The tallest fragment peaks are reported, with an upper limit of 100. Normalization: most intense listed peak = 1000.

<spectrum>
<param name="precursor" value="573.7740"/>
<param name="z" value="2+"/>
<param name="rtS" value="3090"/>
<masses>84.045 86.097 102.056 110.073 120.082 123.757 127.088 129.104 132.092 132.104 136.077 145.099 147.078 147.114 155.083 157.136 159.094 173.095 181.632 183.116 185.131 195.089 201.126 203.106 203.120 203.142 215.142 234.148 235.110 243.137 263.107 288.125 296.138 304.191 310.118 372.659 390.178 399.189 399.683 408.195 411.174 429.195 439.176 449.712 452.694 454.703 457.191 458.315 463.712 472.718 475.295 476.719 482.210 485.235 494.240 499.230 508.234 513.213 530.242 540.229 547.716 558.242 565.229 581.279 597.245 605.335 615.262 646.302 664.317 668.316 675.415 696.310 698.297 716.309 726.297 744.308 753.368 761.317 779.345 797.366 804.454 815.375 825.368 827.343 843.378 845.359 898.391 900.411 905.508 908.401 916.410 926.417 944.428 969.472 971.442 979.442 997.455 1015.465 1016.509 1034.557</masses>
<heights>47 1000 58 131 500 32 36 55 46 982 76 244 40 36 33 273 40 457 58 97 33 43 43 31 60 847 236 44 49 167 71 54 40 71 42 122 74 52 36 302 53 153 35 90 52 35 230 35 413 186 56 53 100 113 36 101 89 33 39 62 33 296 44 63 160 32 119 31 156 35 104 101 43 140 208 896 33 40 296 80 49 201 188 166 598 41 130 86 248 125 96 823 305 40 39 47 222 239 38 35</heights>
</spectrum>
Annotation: imm. E-H2O = 84.045, imm. L/I = 86.097, imm. E = 102.056, imm. H = 110.073, imm. F = 120.082, y1 = 132.104, internal TA-CO = 145.099, internal TA-H2O = 155.083, internal TA = 173.095, internal VT-H2O = 183.116, y2-H2O = 185.131, internal GH = 195.089, internal VT = 201.126, y2 = 203.142, a2 = 235.110, b2 = 263.107, internal TGE = 288.125, internal GHT = 296.138, y3 = 304.191, internal DGH = 310.118, b7 2+ = 372.659, a4 = 429.195, b4-H2O = 439.176, b4 = 457.191, b9-H2O 2+ = 463.712, b9 2+ = 472.718, b10-H2O 2+ = 499.230, b10 2+ = 508.234, a5 = 530.242, b5-H2O = 540.229, b5 = 558.242, b6-H2O = 597.245, b6 = 615.262, a7 = 716.309, b7-H2O = 726.297, b7 = 744.308, b8-H2O = 825.368, b8 = 843.378, b9-H2O = 926.417, b9 = 944.428, b10-H2O = 997.455, b10 = 1015.465
Putative peptide: FDGHTGEVTAI [99%]
Modifications: none
Precursor error: -1.6 ppm
Backbone bonds with an ion: 8 of 10
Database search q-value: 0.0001
Observed mass: 1145.533 Da
Specificity: one end was not made by the enzyme
Residues whose order the peaks leave open: F1-D2, G3-H4

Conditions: Species sampled: Arabidopsis thaliana. Recorded for this sample: genotype: DCS1 overexpression (YFP tag); treatment: immunoprecipitation bait DCS1 (YFP tag). Protease used: trypsin. The mass spectrometer used was Orbitrap Fusion, with HCD as the fragmentation method.